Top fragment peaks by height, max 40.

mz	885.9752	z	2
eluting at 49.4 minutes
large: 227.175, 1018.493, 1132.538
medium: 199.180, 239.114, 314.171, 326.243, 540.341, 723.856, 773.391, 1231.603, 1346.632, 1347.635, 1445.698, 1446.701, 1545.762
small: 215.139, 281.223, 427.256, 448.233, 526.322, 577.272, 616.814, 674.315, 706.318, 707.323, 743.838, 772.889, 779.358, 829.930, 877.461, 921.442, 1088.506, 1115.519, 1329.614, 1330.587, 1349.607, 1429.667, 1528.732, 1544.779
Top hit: IIVVDVNPSKEEWSR
Match probability: 99%
Alternative assignments: n/a
Modified residues: none | Cleavages seen: 10 of 14 | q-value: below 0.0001 | Measured neutral mass: 1769.936 Da
Annotation:
199.180: a(2)
227.175: b(2)
314.171: internal VVD
326.243: b(3)
427.256: internal IVVD
448.233: y(3)
540.341: b(5)
577.272: y(4)
706.318: y(5)
772.889: y(13)(2+)
877.461: parent-NH3(2+)
921.442: y(7)
1018.493: y(8)
1115.519: y(9)-NH3
1132.538: y(9)
1231.603: y(10)
1329.614: y(11)-NH3
1346.632: y(11)
1347.635: y(11) 13C
1445.698: y(12)
1446.701: y(12) 13C
1544.779: y(13)

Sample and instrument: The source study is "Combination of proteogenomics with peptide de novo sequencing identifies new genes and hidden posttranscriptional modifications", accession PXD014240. Organism(s): Sordaria macrospora. Experimental condition: strain: R19027 (wild type); genotype: wild type; genome: PRJNA391581; material: mycelium; time: 7 days; medium: BMM liquid medium; method: trypsin digestion, pH 8. Proteolysis: trypsin.